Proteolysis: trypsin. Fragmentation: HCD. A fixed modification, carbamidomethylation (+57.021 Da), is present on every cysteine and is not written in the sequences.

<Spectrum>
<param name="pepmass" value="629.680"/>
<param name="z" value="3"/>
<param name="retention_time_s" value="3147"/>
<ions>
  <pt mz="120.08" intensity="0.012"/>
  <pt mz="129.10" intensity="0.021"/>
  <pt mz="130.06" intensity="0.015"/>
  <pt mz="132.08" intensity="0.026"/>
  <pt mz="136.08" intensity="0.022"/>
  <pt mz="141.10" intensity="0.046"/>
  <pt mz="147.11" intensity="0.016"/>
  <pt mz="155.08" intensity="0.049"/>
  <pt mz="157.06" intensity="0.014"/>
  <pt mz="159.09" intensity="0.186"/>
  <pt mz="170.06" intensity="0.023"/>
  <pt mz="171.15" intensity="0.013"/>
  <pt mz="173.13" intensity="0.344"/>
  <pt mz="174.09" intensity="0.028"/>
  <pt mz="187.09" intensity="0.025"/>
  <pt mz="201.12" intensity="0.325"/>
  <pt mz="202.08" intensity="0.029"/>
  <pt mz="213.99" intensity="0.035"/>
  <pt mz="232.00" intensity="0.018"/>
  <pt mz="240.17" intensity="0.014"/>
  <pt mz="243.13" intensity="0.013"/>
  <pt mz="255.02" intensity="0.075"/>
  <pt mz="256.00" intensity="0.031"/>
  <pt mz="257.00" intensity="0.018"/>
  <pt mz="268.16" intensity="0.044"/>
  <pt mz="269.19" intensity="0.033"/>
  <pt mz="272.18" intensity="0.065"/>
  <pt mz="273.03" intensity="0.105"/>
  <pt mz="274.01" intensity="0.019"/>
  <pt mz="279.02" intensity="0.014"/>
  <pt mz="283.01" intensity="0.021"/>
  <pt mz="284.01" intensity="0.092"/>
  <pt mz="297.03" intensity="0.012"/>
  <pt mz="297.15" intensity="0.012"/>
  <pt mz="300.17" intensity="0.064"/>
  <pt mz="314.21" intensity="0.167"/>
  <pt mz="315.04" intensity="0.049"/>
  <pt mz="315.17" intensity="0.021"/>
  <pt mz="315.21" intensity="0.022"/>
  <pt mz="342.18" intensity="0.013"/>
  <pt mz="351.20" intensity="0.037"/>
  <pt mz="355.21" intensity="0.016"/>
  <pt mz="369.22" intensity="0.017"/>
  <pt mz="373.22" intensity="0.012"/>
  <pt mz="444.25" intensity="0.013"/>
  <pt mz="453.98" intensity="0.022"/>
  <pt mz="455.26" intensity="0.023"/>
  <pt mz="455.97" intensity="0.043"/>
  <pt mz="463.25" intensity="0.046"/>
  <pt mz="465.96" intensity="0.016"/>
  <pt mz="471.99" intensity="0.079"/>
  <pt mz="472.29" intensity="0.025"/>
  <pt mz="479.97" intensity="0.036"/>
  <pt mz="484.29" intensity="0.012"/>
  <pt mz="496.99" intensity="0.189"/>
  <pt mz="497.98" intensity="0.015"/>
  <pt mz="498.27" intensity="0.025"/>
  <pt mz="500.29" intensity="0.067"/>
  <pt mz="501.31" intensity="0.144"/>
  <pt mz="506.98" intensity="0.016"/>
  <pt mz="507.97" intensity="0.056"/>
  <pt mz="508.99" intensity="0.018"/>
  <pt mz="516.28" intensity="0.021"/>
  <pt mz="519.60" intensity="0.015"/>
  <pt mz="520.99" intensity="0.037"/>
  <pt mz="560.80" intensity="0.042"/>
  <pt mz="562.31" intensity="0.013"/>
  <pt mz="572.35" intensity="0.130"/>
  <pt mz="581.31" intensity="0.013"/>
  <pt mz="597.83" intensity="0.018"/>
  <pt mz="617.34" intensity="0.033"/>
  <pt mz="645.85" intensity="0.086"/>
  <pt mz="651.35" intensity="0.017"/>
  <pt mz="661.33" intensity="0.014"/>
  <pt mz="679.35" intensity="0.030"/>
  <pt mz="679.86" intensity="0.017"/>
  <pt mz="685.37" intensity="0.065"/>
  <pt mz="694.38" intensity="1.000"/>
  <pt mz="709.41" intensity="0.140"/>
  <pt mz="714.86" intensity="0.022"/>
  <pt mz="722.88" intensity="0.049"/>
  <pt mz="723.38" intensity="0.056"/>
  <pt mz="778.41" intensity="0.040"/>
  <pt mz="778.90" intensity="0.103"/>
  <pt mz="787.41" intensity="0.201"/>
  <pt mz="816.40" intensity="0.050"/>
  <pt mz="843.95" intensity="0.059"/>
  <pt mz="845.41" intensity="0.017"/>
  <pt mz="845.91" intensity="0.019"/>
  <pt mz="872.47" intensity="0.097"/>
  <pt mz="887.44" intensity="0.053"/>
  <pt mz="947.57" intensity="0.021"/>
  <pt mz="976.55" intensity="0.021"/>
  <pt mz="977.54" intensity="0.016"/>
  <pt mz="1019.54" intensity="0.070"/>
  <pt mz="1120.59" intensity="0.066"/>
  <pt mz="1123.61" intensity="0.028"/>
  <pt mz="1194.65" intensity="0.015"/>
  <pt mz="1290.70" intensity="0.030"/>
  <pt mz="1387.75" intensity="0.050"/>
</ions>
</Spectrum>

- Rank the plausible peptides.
  1. SLLWPGLTFYHAPRTK: confident

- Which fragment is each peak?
  - Imm-F, 120.08
- y1-H2O, 129.10
- Imm-Y, 136.08
- y1, 147.11
- int PG, 155.08
- Imm-W, 159.09
- a2, 173.13
- b2, 201.12
- int PGL, 268.16
- int LW-CO, 272.18
- int LW, 300.17
- b3, 314.21
- y6++, 355.21
- a4, 472.29
- y4-NH3, 484.29
- b4, 500.29
- y4, 501.31
- int PGLTF, 516.28
- y9++, 560.80
- y5, 572.35
- y10++, 617.34
- y11++, 645.85
- y12-H2O++, 685.37
- y12++, 694.38
- y6, 709.41
- y13-H2O++, 778.41
- y13-NH3++, 778.90
- y13++, 787.41
- y14++, 843.95
- y7, 872.47
- y8, 1019.54
- y9, 1120.59
- y11, 1290.70
- y12, 1387.75

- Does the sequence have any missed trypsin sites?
  1, located after R14.